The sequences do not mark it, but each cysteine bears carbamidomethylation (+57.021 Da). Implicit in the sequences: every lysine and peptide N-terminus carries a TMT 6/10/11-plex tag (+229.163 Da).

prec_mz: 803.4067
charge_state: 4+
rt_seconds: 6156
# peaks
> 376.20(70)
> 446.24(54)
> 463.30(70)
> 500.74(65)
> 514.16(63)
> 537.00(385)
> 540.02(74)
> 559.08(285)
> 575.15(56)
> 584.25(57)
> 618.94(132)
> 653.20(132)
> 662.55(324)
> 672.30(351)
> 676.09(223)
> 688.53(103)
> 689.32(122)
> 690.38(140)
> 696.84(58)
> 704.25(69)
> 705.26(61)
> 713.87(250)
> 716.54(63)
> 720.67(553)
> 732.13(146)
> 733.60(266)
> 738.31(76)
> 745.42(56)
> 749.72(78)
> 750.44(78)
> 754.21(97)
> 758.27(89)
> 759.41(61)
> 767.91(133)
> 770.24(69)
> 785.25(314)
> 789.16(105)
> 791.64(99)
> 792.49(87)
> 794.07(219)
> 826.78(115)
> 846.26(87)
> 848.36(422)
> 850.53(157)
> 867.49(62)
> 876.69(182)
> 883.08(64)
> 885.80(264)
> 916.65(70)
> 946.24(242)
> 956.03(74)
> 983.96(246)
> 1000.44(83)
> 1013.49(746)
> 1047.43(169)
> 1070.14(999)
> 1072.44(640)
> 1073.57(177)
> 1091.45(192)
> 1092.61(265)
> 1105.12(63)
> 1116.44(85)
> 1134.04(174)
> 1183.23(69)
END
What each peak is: 662.55 = y6; 733.60 = y7; 1072.44 = y10; 537.00 = y10^2; 850.53 = y16^2; 885.80 = b6; 848.36 = b14^2; 1013.49 = b17^2; 1183.23 = b20^2; 716.54 = y7-17; 749.72 = y14-18^2; 883.08 = b15-18^2; 1073.57 = y10 M+1
Potential peptides:
1. TRSPDVISSAS[+79.9663]TALSQDIPEIASEALSR [very low, 20%]
2. TRSPDVISSAST[+79.9663]ALSQDIPEIASEALSR [very low, 20%]
3. TRS[+79.9663]PDVISSASTALSQDIPEIASEALSR [very low, 15%]
4. TRSPDVISS[+79.9663]ASTALSQDIPEIASEALSR [very low, 15%]
5. something else [very low, 30%]
Same sequence; the site is what is uncertain.
Neutral mass: 3209.598 Da

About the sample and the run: Origin (species): Homo sapiens. Cleaved with trypsin. Run on Orbitrap Fusion Lumos, fragmented with CID. Expect fragment mass errors of up to 0.5 m/z.